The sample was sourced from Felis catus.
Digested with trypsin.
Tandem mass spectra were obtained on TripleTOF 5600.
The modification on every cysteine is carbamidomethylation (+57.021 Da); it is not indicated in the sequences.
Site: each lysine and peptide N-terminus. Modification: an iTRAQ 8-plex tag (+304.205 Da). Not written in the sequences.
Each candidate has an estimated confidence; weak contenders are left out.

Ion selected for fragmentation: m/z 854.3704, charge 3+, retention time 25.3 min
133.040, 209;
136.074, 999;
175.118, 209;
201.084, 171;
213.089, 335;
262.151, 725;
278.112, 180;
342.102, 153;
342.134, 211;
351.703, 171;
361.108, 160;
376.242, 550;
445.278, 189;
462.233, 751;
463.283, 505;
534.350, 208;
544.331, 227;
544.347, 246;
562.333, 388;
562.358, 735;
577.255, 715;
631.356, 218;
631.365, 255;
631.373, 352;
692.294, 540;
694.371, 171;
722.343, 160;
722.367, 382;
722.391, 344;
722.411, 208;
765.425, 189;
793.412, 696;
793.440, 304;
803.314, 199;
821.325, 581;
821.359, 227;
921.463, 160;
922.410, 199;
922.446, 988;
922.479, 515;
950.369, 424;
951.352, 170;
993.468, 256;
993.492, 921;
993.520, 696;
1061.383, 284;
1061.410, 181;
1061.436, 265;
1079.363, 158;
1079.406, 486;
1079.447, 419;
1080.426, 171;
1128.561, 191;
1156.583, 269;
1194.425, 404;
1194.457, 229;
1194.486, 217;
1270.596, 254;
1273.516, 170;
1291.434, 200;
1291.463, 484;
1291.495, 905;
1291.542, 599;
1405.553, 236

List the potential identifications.
ASVCAEAYNPDEEEDDAESR
Probability correct: 99%

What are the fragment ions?
- 136.074: imm. Y
- 175.118: y1
- 213.089: int PD
- 262.151: y2
- 278.112: int YN
- 445.278: b2-H2O
- 462.233: y4
- 463.283: b2
- 534.350: a3
- 544.347: b3-H2O
- 562.358: b3
- 577.255: y5
- 692.294: y6
- 722.391: b4
- 765.425: a5
- 793.412: b5
- 803.314: y7-H2O
- 821.325: y7
- 922.446: b6
- 950.369: y8
- 993.492: b7
- 1061.410: y9-H2O
- 1079.406: y9
- 1128.561: a8
- 1156.583: b8
- 1194.425: y10
- 1270.596: b9
- 1291.495: y11
- 1405.553: y12